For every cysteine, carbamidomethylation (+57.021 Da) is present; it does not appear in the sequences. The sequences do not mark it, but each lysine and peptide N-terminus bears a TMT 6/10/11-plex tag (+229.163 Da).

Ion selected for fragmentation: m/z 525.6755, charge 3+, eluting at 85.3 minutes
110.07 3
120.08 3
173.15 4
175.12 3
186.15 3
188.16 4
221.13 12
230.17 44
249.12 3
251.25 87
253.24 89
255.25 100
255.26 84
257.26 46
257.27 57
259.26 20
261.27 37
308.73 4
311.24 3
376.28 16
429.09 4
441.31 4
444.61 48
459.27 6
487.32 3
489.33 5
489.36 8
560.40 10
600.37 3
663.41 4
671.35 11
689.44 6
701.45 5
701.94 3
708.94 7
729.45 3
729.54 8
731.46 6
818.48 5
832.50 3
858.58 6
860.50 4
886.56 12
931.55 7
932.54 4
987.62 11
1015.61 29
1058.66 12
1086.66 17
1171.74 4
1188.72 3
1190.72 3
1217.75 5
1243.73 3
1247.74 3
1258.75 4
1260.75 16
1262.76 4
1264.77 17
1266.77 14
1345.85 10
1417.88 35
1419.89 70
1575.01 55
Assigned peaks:
ion	m/z
y1	376.28
y2	489.36
y3	560.40
y4	689.44
y5	818.48
b5	1015.61
b6	1086.66
b7 2+	600.37
a3	729.54
a5	987.62
a6	1058.66
precursor	1575.01
tag ion	230.17
Leading candidate: GKLEEALK
Assignment confidence: fairly high, 90%
Modified residues: only the fixed ones; Elemental formula: C63[13C]12H130N13[15N]3O19; Precursor error: +2.2 ppm; Explained intensity: 20%; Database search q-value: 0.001; Protein: Un-named hu7910 (A0A3Q2CVJ3); Residues: 86-93; Taxon: Cyprinodon variegatus; Precursor neutral mass: 1574.005 Da; Residues whose order the peaks leave open: G1-L3

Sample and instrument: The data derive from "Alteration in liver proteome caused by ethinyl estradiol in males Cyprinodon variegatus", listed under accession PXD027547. Taxonomy: Cyprinodon variegatus. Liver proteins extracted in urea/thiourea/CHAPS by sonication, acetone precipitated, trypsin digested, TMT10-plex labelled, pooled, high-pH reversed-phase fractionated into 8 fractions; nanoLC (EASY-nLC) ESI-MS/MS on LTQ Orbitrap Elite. The proteins underwent trypsin digestion. The spectra were recorded on LTQ Orbitrap Elite.